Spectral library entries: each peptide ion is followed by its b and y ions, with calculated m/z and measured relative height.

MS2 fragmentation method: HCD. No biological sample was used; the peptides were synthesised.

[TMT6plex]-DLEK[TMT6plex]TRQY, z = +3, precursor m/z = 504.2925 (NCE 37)
peak(182.081, 230) <y1>; peak(310.140, 60) <y2>; peak(345.197, 540) <b1>; peak(458.281, 320) <b2>; peak(462.777, 200) <y5(2+)>; peak(466.241, 70) <y3>;
peak(472.794, 830) <b4(2+)>; peak(523.318, 540) <b5(2+)>; peak(527.298, 90) <y6(2+)>; peak(567.289, 90) <y4>; peak(583.840, 1000) <y7(2+)>; peak(587.324, 470) <b3>;
peak(601.369, 200) <b6(2+)>

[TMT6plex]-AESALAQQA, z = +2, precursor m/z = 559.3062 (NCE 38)
peak(218.114, 140) <y2>; peak(301.207, 60) <b1>; peak(346.172, 10) <y3>; peak(430.250, 90) <b2>; peak(517.282, 180) <b3>; peak(588.319, 990) <b4>;
peak(701.403, 1000) <b5>; peak(772.440, 530) <b6>; peak(900.499, 160) <b7>

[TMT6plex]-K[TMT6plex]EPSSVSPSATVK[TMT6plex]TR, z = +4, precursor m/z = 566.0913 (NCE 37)
peak(175.119, 286) <y1>; peak(358.739, 1000) <b2(2+)>; peak(494.297, 286) <b5(2+)>; peak(543.832, 286) <b6(2+)>; peak(544.835, 428) <y8(2+)>; peak(587.348, 714) <b7(2+)>;
peak(588.351, 428) <y9(2+)>; peak(662.733, 143) <b13(3+)>; peak(679.390, 286) <b9(2+)>; peak(681.401, 143) <y11(2+)>; peak(696.415, 286) <b14(3+)>; peak(714.909, 143) <b10(2+)>;
peak(773.444, 714) <y13(2+)>; peak(1088.662, 143) <y8>

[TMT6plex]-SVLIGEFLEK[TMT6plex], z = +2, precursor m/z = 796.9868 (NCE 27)
peak(317.202, 290) <b1>; peak(376.276, 550) <y1>; peak(416.271, 550) <b2>; peak(505.318, 220) <y2>; peak(529.355, 770) <b3>; peak(618.402, 210) <y3>;
peak(642.439, 1000) <b4>; peak(699.460, 150) <b5>; peak(765.471, 400) <y4>; peak(828.503, 330) <b6>; peak(894.513, 80) <y5>; peak(951.535, 900) <y6>;
peak(975.571, 110) <b7>; peak(1064.619, 340) <y7>; peak(1088.655, 140) <b8>; peak(1177.703, 330) <y8>; peak(1217.698, 180) <b9>; peak(1276.771, 90) <y9>